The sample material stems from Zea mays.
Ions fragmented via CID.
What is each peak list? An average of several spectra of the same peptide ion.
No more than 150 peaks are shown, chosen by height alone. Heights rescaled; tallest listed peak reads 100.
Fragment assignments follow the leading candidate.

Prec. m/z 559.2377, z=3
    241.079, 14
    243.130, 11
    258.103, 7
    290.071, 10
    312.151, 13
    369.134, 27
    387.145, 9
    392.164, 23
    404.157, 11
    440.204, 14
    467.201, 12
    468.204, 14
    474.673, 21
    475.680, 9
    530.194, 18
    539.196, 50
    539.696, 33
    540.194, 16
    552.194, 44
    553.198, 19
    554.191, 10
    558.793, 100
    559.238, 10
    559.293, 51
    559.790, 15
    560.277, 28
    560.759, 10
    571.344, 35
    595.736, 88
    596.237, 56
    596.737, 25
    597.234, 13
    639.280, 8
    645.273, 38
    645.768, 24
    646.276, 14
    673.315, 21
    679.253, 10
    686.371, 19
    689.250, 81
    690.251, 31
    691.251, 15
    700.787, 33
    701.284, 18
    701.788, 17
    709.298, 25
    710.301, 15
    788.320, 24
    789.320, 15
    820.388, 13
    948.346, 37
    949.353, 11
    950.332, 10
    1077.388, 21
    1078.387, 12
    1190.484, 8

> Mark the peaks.
392.164  y3
552.194  y4
689.250  y5
788.320  y6
948.346  y7
474.673  y7(2+)
1077.388  y8
539.196  y8(2+)
1190.484  y9
595.736  y9(2+)
645.273  y10(2+)
709.298  y11(2+)
387.145  b3
530.194  y8-H2O(2+)
700.787  y11-NH3(2+)
241.079  b2-H2O
369.134  b3-H2O
468.204  b4-H2O
243.130  internal-IE
258.103  internal-EQ
290.071  internal-EC[+57.0215]
539.696  y8(2+) 13C
540.194  y8(2+) 13C2
553.198  y4 13C
596.237  y9(2+) 13C
596.737  y9(2+) 13C2
597.234  y9(2+) 13C3
645.768  y10(2+) 13C
646.276  y10(2+) 13C2
690.251  y5 13C
691.251  y5 13C2
701.284  y11-NH3(2+) 13C
701.788  y11-NH3(2+) 13C2
789.320  y6 13C
949.353  y7 13C
1078.387  y8 13C

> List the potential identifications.
EEQVIEC[+57.0215]VHC[+57.0215]GC[+57.0215]R (high, 99%)

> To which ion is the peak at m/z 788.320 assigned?
That peak, m/z 788.320, is y6: the last 6 residues (VHCGCR), charge 1+.